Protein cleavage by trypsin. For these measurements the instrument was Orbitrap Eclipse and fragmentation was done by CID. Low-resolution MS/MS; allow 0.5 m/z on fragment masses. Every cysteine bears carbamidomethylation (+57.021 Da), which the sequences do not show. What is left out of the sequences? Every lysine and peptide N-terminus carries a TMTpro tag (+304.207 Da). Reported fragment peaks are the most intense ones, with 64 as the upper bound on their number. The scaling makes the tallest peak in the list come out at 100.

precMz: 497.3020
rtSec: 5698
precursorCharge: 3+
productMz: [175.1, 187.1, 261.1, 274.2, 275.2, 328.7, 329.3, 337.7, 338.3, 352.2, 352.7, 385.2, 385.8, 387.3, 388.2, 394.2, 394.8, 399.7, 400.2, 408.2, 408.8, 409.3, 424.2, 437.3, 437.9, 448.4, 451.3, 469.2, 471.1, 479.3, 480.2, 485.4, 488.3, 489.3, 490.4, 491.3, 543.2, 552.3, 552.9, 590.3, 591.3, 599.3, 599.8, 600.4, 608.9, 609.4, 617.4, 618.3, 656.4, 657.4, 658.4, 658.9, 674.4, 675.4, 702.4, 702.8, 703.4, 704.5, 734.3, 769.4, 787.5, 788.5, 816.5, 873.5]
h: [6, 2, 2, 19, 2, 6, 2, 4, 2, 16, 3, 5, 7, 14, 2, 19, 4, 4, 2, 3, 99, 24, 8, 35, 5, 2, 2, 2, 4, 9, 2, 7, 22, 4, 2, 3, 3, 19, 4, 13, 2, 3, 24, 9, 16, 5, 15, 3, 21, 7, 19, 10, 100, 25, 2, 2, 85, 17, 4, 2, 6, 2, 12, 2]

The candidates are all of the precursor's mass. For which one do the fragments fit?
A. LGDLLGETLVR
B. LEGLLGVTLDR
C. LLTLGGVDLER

(A)
Matched ions (b and y): 14 for A, 2 for B and 2 for C.

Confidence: 0.99
Peaks accounted for: 175.1 is y1; 274.2 is y2; 387.3 is y3; 488.3 is y4; 617.4 is y5; 674.4 is y6; 337.7 is y6²⁺; 787.5 is y7; 394.2 is y7²⁺; 590.3 is b3; 703.4 is b4; 816.5 is b5; 408.8 is b5²⁺; 873.5 is b6; 437.3 is b6²⁺; 552.3 is b8²⁺; 608.9 is b9²⁺; 658.4 is b10²⁺; 656.4 is y6-H2O; 599.8 is b9-H2O²⁺; 388.2 is y3 isotope; 489.3 is y4 isotope; 591.3 is b3 isotope; 618.3 is y5 isotope; 675.4 is y6 isotope; 704.5 is b4 isotope; 788.5 is y7 isotope